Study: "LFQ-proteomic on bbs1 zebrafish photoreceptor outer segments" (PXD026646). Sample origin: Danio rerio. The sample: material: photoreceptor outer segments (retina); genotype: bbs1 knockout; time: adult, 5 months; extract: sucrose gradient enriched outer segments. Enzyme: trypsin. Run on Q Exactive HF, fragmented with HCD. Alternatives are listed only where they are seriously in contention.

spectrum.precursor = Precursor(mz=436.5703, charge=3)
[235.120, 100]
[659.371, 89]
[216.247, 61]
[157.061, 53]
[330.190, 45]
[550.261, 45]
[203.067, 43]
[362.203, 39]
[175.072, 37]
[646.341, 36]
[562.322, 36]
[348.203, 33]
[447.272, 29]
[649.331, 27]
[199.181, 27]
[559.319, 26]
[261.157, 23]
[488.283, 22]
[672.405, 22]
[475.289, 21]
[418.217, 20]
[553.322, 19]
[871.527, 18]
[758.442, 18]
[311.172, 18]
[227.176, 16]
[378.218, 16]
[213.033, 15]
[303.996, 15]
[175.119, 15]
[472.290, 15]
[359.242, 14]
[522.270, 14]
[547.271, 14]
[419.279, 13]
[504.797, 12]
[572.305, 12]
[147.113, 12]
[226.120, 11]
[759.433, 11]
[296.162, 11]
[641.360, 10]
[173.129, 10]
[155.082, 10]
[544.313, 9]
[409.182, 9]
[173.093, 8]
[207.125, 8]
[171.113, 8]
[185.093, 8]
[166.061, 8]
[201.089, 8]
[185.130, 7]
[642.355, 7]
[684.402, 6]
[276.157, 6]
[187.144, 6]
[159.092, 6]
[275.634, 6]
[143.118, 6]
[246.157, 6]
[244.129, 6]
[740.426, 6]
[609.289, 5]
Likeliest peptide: SDPHIVPSITNK
Chance of being right: 0.99
Alternative assignments: none
PTMs: none
Mass error: +0.7 ppm
Explained intensity: 56%
Bonds covered: 10 of 11
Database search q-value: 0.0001
Order not shown by the fragments: S1-D2
Peak assignments:
[235.120, 100] internal PH
[659.371, 89] y6
[216.247, 61] unknown
[157.061, 53] unknown
[330.190, 45] y6^2+
[550.261, 45] b5
[203.067, 43] b2
[362.203, 39] y3
[175.072, 37] a2
[646.341, 36] unknown
[562.322, 36] y5
[348.203, 33] internal PHI
[447.272, 29] internal PHIV
[649.331, 27] b6
[199.181, 27] unknown
[559.319, 26] unknown
[261.157, 23] y2
[488.283, 22] unknown
[672.405, 22] unknown
[475.289, 21] y4
[418.217, 20] unknown
[553.322, 19] y10^2+
[871.527, 18] y8
[758.442, 18] y7
[311.172, 18] unknown
[227.176, 16] unknown
[378.218, 16] unknown
[213.033, 15] unknown
[303.996, 15] unknown
[175.119, 15] unknown
[472.290, 15] unknown
[359.242, 14] unknown
[522.270, 14] a5
[547.271, 14] unknown
[419.279, 13] unknown
[504.797, 12] y9^2+
[572.305, 12] unknown
[147.113, 12] y1
[226.120, 11] unknown
[759.433, 11] unknown
[296.162, 11] unknown
[641.360, 10] y6-H2O
[173.129, 10] unknown
[155.082, 10] unknown
[544.313, 9] y5-H2O
[409.182, 9] unknown
[173.093, 8] y3-NH3^2+
[207.125, 8] internal PH-CO
[171.113, 8] unknown
[185.093, 8] internal PS
[166.061, 8] unknown
[201.089, 8] unknown
[185.130, 7] unknown
[642.355, 7] y6-NH3
[684.402, 6] unknown
[276.157, 6] unknown
[187.144, 6] unknown
[159.092, 6] unknown
[275.634, 6] b5^2+
[143.118, 6] unknown
[246.157, 6] unknown
[244.129, 6] y2-NH3
[740.426, 6] y7-H2O
[609.289, 5] unknown